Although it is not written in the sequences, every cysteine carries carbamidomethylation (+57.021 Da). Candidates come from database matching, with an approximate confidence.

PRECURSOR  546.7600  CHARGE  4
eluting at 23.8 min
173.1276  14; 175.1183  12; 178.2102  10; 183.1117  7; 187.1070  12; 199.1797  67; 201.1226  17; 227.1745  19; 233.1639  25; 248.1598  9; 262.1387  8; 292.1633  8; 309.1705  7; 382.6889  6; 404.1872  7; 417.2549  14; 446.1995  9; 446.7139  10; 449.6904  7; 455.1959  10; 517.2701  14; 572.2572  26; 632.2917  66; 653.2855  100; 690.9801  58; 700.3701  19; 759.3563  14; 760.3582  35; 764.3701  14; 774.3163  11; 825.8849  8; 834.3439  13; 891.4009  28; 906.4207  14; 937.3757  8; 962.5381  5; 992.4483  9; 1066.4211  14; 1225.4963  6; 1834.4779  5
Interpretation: ILNEMRDQYEQM[Oxidation]AEKNR
Match probability: 99%
Also possible: nothing close
Modifications: oxidation on M12
Calculated monoisotopic mass: 2183.0099 Da
Explained intensity: 47%
Backbone bonds with an ion: 8 of 16
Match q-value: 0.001
Organism: Homo sapiens
Measured neutral mass: 2183.011 Da
Order not fixed by the main ion series: N3-E4, M5-E10, A13-E14, K15-N16
Assignments: {"175.1183": "y1", "199.1797": "a2", "227.1745": "b2", "309.1705": "y5^2+", "382.6889": "y6^2+", "417.2549": "y3", "446.7139": "y7^2+", "572.2572": "y13^3+", "653.2855": "y15^3+", "690.9801": "y16^3+", "700.3701": "y6-CH4SO", "764.3701": "y6"}

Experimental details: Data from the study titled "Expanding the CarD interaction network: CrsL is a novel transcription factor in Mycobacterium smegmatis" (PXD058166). The analysed material came from Mycolicibacterium smegmatis. Conditions of this sample: material: cells; genotype: CarD-FLAG; treatment: anhydrotetracycline induction; dose: 1 ng/mL anhydrotetracycline; time: exponential phase (6 h); medium: Middlebrook 7H9 with 0.2% glycerol and 0.05% Tween 80; extract: anti-FLAG immunoprecipitation eluate. Peptides were generated by digestion with trypsin. The peptide ions were fragmented by HCD; the mass spectrometer was Orbitrap Fusion Lumos.